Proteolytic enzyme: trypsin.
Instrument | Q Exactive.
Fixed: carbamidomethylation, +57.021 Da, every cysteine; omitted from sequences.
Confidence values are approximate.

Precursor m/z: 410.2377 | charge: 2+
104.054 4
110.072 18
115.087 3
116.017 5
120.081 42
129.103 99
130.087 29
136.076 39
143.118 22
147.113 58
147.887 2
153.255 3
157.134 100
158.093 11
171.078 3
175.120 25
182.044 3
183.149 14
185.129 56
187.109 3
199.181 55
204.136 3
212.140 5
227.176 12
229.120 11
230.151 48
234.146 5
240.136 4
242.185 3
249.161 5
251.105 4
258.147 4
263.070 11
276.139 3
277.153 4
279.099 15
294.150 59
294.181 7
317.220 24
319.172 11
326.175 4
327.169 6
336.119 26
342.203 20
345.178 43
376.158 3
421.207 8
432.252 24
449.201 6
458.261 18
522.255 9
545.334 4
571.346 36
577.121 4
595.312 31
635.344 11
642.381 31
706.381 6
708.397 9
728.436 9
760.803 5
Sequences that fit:
1) LALIDM(+15.99)K [0.98]
Formula: C36H66N8O11S; Mass error: +4.5 ppm; Backbone bonds with an ion: 5 of 6; Protein: Uncharacterized protein (TPHV1_510029, A0A0B7GZA2); Precursor neutral mass: 818.461 Da
Peak annotations:
147.113 y1+ +K
294.150 y2+ +M(+15.99)
522.255 y4+ +ID
635.344 y5+ +L
706.381 y6+ +A
185.129 b2+ +LA
129.103 y1-H2O+
130.087 y1-NH3+
230.151 y2-CH4SO+
276.139 y2-H2O+
458.261 y4-CH4SO+
571.346 y5-CH4SO+
642.381 y6-CH4SO+
345.178 y6-NH3++
157.134 a2+
342.203 internal LID
104.054 imm M